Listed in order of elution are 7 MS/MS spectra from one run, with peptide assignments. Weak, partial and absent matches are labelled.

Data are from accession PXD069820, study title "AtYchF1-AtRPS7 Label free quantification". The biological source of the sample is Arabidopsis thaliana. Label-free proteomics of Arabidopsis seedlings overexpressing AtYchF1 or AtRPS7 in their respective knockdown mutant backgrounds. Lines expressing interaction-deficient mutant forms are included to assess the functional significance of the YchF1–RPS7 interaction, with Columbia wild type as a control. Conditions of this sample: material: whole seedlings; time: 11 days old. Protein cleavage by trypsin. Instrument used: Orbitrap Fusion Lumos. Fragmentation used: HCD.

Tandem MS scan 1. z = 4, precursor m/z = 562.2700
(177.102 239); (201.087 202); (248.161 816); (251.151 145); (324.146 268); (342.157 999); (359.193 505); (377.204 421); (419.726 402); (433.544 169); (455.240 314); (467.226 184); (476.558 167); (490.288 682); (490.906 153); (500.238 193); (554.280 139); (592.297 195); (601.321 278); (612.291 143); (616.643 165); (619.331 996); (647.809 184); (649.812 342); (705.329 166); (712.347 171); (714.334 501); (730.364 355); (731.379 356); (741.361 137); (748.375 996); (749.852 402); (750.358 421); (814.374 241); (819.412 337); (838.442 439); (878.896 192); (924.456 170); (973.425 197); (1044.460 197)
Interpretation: GFHIGGNKKDEDEAEEIETK (0.99)
Chemical formula: C95H148N26O37 | Error: +0.5 ppm | Order not fixed by the main ion series: G1-H3, G5-E11, T19-K20
Peak annotations: 342.16 b3+; 619.33 y5+; 748.38 y6+; 248.16 y2+; 490.29 y4+; 359.19 y3-H2O+; 714.33 b13++; 750.36 b14++ isotope; 377.20 y3+; 749.85 b14++; 649.81 b12++; 819.41 y7+; 455.24 b4+; 601.32 y5-H2O+; 324.15 b3-H2O+; 814.37 b15++; 177.10 a2+; 201.09 internal EA; 592.30 b11++; 500.24 b14+++; 878.90 b16++; 433.54 b12+++; 476.56 b13+++; 705.33 b13-H2O++; 251.15 internal HI

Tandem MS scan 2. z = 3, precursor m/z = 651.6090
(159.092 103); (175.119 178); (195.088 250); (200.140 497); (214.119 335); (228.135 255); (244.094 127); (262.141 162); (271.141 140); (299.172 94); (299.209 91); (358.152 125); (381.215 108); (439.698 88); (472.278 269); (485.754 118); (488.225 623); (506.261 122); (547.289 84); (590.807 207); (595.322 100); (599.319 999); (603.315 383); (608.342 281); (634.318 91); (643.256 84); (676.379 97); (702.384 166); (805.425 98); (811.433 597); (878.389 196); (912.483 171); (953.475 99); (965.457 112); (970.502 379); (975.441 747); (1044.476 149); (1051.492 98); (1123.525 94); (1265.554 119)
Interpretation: SSADNLAGWDDSDNDDKK (0.60) or other (0.40)
Peak annotations: 159.09 imm(W)
Probably co-isolated: GHYLNATAGTC(+57.02)EEMIKR, 3+, precursor 650.98. Ions: 175.12 y1+; 195.09 b2+; 358.15 b3+; 676.38 y5+; 805.43 y6+; 965.46 y7+; 1123.53 y9+

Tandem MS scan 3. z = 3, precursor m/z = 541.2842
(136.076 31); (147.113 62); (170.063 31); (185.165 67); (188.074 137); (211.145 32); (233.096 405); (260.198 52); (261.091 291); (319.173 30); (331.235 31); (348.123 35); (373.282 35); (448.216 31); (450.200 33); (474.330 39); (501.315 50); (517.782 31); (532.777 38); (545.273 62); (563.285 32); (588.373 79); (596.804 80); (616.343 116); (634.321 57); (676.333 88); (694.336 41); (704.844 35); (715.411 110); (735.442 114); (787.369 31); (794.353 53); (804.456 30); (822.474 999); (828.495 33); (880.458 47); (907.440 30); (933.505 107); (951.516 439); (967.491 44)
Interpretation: KNYEVC(+57.02)IVDNLVR (0.90)
Chemical formula: C70H116N20O22S | Error: +0.9 ppm | Order not fixed by the main ion series: K1-V5, N10-R13
Peak annotations: 616.34 y5+; 715.41 y6+; 634.32 b5+; 794.35 b6+; 501.32 y4+; 828.50 y7+; 136.08 imm(Y); 907.44 b7+
Probably co-isolated: MESFNTLLK, 2+, precursor 541.78. Ions: 147.11 y1+; 260.20 y2+; 261.09 b2+; 348.12 b3+; 373.28 y3+; 474.33 y4+; 588.37 y5+; 735.44 y6+; 822.47 y7+; 951.52 y8+

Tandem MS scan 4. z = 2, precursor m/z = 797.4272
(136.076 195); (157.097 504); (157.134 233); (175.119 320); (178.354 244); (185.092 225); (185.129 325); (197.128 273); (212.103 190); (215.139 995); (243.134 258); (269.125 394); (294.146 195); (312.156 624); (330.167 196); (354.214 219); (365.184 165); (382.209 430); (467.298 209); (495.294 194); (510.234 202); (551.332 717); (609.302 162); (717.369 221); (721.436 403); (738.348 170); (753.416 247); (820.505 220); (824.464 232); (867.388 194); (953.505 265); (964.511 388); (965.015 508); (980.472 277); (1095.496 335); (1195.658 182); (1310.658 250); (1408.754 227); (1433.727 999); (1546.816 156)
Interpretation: ALVDELEALENHLK (0.90)
Chemical formula: C70H116N18O24 | Error: -0.7 ppm | Order not fixed by the main ion series: A1-L2, D4-L6, A8-K14
Peak annotations: 185.13 b2+; 953.51 y8+; 1310.66 y11+; 157.13 a2+; 824.46 y7+

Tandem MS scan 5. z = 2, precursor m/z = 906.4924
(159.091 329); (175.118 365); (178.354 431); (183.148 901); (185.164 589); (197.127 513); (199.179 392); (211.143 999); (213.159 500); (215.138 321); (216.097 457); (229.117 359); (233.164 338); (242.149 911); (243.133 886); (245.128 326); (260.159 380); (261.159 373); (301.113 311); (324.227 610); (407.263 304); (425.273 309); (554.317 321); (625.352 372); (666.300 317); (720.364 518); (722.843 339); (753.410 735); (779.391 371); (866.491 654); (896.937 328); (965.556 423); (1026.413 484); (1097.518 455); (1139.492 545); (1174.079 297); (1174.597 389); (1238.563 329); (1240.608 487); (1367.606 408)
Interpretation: LVPLLTEAGAIADNSSQL (0.60) or other (0.40)
Peak annotations: 242.15 y2-H2O+; 243.13 y2-NH3+; 185.16 a2+; 213.16 b2+; 965.56 b10+; 260.16 y2+

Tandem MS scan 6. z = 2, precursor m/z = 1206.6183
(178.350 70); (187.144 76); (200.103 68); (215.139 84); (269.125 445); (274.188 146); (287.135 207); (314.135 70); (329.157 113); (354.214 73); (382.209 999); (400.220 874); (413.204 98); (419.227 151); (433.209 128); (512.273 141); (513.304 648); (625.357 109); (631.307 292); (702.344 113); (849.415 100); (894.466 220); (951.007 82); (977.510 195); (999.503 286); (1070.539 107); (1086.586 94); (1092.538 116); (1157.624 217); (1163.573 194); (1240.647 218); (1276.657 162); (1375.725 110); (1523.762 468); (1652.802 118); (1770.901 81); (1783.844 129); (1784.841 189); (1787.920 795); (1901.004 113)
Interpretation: TLFGIDIEPADGLAPVWNNDVR (0.90)
Chemical formula: C109H166N28O34 | Error: +4.1 ppm | Order not fixed by the main ion series: T1-L2, F3-G4, I5-I7, P9-D11, G12-L13, P15-D20, V21-R22
Peak annotations: 1523.76 y14+; 999.50 y8+; 1240.65 y11+; 419.23 b4+; 274.19 y2+; 1652.80 y15+; 1070.54 y9+; 215.14 b2+; 187.14 a2+

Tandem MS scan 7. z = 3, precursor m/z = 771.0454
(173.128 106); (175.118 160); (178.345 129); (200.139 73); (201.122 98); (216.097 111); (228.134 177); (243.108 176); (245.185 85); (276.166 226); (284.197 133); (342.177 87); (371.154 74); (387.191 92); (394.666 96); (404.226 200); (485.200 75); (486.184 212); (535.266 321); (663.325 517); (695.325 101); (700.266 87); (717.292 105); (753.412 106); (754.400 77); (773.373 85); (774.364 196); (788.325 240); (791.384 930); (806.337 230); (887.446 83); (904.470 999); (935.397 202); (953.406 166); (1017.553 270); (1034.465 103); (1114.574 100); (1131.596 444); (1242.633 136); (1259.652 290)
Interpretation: QSTADMTAFVQNLLQQMQTR (0.99)
Chemical formula: C96H159N29O33S2 | Error: +2.0 ppm | Order not fixed by the main ion series: Q1-S2, T3-A8
Peak annotations: 904.47 y7+; 791.38 y6+; 663.33 y5+; 1131.60 y9+; 535.27 y4+; 1259.65 y10+; 1017.55 y8+; 788.33 b8-H2O+; 806.34 b8+; 276.17 y2+; 486.18 b5-NH3+; 935.40 b9-H2O+; 404.23 y3+; 774.36 y6-NH3+; 228.13 internal VQ; 243.11 internal QN; 953.41 b9+; 175.12 y1+; 1242.63 y10-NH3+; 216.10 b2+; 717.29 b7-H2O+; 1034.47 b10-H2O+; 1114.57 y9-NH3+; 342.18 internal VQN; 773.37 y6-H2O+; 887.45 y7-NH3+; 485.20 b5-H2O+; 371.15 b4-NH3+; 200.14 internal VQ-CO